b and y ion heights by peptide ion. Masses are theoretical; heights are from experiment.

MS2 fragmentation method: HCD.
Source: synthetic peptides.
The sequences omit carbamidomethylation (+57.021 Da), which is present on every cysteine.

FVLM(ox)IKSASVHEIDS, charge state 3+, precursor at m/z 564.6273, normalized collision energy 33
106.050: 433 "y1+"
221.077: 448 "y2+"
247.144: 992 "b2+"
334.161: 75 "y3+"
360.228: 82 "b3+"
418.241: 16 "b7++"
463.203: 66 "y4+"
507.264: 176 "b4+"
536.767: 82 "y10++"
593.309: 95 "y11++"
600.262: 387 "y5+"
615.339: 199 "b11++"
620.348: 85 "b5+"
666.827: 266 "y12++"
679.860: 279 "b12++"
699.331: 80 "y6+"
723.369: 999 "y13++"
736.403: 39 "b13++"
772.903: 257 "y14++"
786.363: 115 "y7+"
793.916: 110 "b14++"
835.475: 30 "b7+"
857.400: 92 "y8+"
944.432: 331 "y9+"
993.544: 33 "b9+"
1072.527: 213 "y10+"
1092.612: 87 "b10+"
1185.611: 159 "y11+"

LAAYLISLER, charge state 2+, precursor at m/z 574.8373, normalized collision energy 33
175.119: 170 "y1+"
185.128: 999 "b2+"
256.166: 571 "b3+"
304.162: 57 "y2+"
309.184: 4 "y5++"
365.727: 9 "y6++"
417.246: 90 "y3+"
419.229: 192 "b4+"
447.258: 6 "y7++"
504.278: 591 "y4+"
532.313: 55 "b5+"
617.362: 923 "y5+"
645.397: 5 "b6+"
730.446: 752 "y6+"
732.429: 2 "b7+"
893.509: 450 "y7+"
964.546: 649 "y8+"
1035.583: 212 "y9+"

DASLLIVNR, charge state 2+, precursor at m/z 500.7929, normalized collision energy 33
175.119: 158 "y1+"
187.071: 246 "b2+"
251.161: 3 "y4++"
274.103: 303 "b3+"
289.162: 84 "y2+"
307.703: 14 "y5++"
387.187: 99 "b4+"
388.230: 382 "y3+"
500.271: 82 "b5+"
501.314: 999 "y4+"
613.356: 3 "b6+"
614.398: 859 "y5+"
727.482: 183 "y6+"
814.515: 201 "y7+"